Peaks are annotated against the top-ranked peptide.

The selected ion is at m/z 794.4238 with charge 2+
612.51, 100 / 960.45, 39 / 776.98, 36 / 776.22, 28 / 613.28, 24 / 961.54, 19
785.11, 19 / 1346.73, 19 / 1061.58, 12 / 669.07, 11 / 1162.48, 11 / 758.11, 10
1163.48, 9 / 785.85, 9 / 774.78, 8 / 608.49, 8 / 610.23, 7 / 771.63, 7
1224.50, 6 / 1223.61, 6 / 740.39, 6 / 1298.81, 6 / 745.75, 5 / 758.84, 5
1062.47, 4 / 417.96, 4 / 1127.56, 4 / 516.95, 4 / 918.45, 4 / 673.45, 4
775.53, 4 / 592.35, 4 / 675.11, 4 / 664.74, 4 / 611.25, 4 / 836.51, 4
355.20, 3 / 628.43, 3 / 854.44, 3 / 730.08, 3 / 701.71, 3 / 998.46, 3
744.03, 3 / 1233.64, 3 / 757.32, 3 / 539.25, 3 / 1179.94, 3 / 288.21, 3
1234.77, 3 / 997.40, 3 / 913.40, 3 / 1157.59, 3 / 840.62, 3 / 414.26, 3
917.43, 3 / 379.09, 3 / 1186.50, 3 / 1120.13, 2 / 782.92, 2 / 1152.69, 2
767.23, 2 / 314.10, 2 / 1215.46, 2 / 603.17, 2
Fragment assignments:
776.22  y7
960.45  y9 +PS
1061.58  y10 +T
1162.48  y11 +T
1233.64  y12 +A
1346.73  y13 +L
355.20  b3 +LQL
628.43  b6 +ATT
913.40  b9 +PST
1298.81  b13
608.49  y12-H2O^2
610.23  b6-H2O
1152.69  b12-H2O
785.11  precursor-H2O^2
961.54  y9 isotope
1062.47  y10 isotope
1163.48  y11 isotope
1234.77  y12 isotope
Proposed sequence: LQLATTPSTSAVQDR
Confidence: 0.99
Formula: C66H114N20O25; Monoisotopic mass: 1586.8264 Da; Mass error: +4.2 ppm; Explained intensity: 37%; Backbone bonds with an ion: 8 of 14; Protein's organism: Ceratopteris richardii; Order not fixed by the main ion series: L1-Q2, P7-S8, S10-Q13, D14-R15

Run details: Taxon: Ceratopteris richardii. Sample conditions: run type: fraction series; material: frond extract; extract: native extract, size exclusion chromatography. Digestion was done with trypsin. Measurements were performed with Orbitrap Fusion as the instrument. Fragment m/z values are accurate only to about 0.5.